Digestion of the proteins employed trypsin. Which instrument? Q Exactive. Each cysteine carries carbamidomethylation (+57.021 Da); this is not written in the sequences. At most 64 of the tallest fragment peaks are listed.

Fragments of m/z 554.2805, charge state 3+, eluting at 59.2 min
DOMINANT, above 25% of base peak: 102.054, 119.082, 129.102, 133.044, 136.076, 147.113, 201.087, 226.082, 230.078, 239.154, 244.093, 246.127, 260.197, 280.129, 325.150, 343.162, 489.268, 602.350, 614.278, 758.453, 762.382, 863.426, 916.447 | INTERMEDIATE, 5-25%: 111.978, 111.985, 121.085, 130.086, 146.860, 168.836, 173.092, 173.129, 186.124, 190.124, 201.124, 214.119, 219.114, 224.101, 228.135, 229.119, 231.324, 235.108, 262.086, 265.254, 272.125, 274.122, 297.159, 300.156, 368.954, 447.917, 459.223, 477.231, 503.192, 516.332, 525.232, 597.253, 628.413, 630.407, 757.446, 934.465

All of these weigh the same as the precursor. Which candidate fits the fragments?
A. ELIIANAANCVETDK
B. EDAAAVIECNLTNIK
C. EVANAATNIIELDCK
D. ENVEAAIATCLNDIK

ENVEAAIATCLNDIK (D).

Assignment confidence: near certain, 99%
Fragment annotation: a1+ 102.054, y1-H2O+ 129.102, y1-NH3+ 130.086, imm. C(cam) 133.044, y1+ 147.113, int. AT 173.092, int. NV-CO 186.124, int. EA 201.087, int. VE-CO 201.124, int. NV 214.119, b2-H2O+ 226.082, int. LN 228.135, int. VE 229.119, int. ND 230.078, b2+ 244.093, int. CL-CO 246.127, y2+ 260.197, int. TC 262.086, int. EAA 272.125, int. CL 274.122, int. VEA 300.156, b3-H2O+ 325.150, b3+ 343.162, y8-NH3++ 459.223, y4+ 489.268, int. CLND 503.192, b5-H2O+ 525.232, b6-NH3+ 597.253, y5+ 602.350, b6+ 614.278, y6+ 762.382, y7+ 863.426, y8-H2O+ 916.447, y8+ 934.465